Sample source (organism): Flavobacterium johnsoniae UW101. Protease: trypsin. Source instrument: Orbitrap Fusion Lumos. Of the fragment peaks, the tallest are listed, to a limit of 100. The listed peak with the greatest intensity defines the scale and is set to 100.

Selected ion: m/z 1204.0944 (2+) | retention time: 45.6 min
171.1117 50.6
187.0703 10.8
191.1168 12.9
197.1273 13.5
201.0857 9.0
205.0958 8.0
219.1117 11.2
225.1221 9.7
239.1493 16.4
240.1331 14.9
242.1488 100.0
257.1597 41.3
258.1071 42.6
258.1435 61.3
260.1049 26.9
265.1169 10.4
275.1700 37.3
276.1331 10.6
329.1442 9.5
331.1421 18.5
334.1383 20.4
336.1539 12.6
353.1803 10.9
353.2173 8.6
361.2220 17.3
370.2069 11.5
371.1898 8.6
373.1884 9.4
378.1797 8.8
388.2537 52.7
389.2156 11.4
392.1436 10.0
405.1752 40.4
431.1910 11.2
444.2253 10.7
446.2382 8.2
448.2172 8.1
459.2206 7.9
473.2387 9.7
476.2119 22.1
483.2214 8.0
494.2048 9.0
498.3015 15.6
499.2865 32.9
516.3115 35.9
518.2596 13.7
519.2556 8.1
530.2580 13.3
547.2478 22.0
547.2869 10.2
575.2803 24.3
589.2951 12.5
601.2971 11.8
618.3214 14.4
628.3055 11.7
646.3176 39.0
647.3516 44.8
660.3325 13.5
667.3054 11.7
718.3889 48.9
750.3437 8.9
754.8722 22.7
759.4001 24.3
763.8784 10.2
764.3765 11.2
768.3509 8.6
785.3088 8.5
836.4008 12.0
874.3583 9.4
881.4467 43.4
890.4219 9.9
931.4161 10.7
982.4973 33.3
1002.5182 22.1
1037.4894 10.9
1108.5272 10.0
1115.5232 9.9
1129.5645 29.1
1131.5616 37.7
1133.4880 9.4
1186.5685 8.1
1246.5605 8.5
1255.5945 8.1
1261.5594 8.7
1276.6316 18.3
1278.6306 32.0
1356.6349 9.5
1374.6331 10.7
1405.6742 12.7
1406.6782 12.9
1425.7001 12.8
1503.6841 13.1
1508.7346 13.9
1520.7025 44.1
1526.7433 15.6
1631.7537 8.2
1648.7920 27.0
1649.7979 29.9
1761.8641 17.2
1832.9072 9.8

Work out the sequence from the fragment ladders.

Precursor at m/z 1204.0944 and 2+, hence neutral mass 2406.174 Da.

We read the y series from the C-terminus, starting from water plus a proton (19.018):
y2 275.1700: +256.1522 = a gap (could be K + Q, in either order)
y3 388.2537: +113.0837 = L/I
y4 516.3115: +128.0578 = Q
y5 647.3516: +131.0401 = M
y6 718.3889: +71.0373 = A
y7 881.4467: +163.0578 = Y
y8 982.4973: +101.0506 = T
y9 1129.5645: +147.0672 = F
y10 1276.6316: +147.0671 = F
y11 1405.6742: +129.0426 = E
y12 1520.7025: +115.0283 = D
y13 1648.7920: +128.0895 = K
y14 1761.8641: +113.0721 = L/I
y15 1832.9072: +71.0431 = A
From the last y ion to the intact peptide (MH+): 574.27 = a gap, left open

b ions in order from the N-terminus, measured from a proton (1.007):
b2 171.1117: +170.1044 = a gap (could be A + V, or G + L/I, in either order)
b3 242.1488: +71.0371 = A
b4 389.2156: +147.0668 = F
b5 446.2382: +57.0226 = G
b6 575.2803: +129.0421 = E
b7 646.3176: +71.0373 = A
b8 759.4001: +113.0825 = L/I
b10 1002.5182: +243.1181 = a gap (could be D + K, or G + W, or R + S, in either order)
b11 1131.5616: +129.0434 = E
b12 1278.6306: +147.0690 = F
b13 1425.7001: +147.0695 = F
b14 1526.7433: +101.0432 = T

These steps get as far as <170.1044>AFGEALKDEFFTYAMQL<256.1522>, leaving the gaps open. Mass does not tell L from I, so L stands for either.

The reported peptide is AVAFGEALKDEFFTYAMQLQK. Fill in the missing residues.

170.1044 = AV (calculated 170.106)
256.1522 = QK (calculated 256.154)
The peptide's calculated mass is 2406.193 Da.

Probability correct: 99%
Peak annotations: 275.1700: y2+, 388.2537: y3+, 516.3115: y4+, 647.3516: y5+, 718.3889: y6+, 881.4467: y7+, 982.4973: y8+, 1129.5645: y9+, 1276.6316: y10+, 1405.6742: y11+, 1520.7025: y12+, 1648.7920: y13+, 1761.8641: y14+, 1832.9072: y15+, 171.1117: b2+, 242.1488: b3+, 389.2156: b4+, 446.2382: b5+, 575.2803: b6+, 646.3176: b7+, 759.4001: b8+, 1002.5182: b10+, 1131.5616: b11+, 1278.6306: b12+, 1425.7001: b13+, 1526.7433: b14+, 763.8784: b14++, 257.1597: y2-H2O+, 258.1435: y2-NH3+, 498.3015: y4-H2O+, 499.2865: y4-NH3+, 1503.6841: y12-NH3+, 628.3055: b7-H2O+, 1508.7346: b14-H2O+, 754.8722: b14-H2O++, 836.4008: b15-H2O++, 361.2220: a4+, 547.2869: a6+, 618.3214: a7+, 187.0703: internal GE, 191.1168: internal AF-CO, 201.0857: internal EA, 205.0958: internal FG, 219.1117: internal AF, 258.1071: internal GEA, 260.1049: internal MQ, 265.1169: internal TY, 276.1331: internal AFG, 331.1421: internal AMQ, 334.1383: internal FGE, 336.1539: internal TYA, 370.2069: internal QLQ, 371.1898: internal GEAL, 373.1884: internal MQL, 392.1436: internal DEF, 405.1752: internal AFGE, 444.2253: internal AMQL, 483.2214: internal FTYA, 494.2048: internal YAMQ, 764.3765: b14++ M+1, 1406.6782: y11+ M+1, 1649.7979: y13+ M+1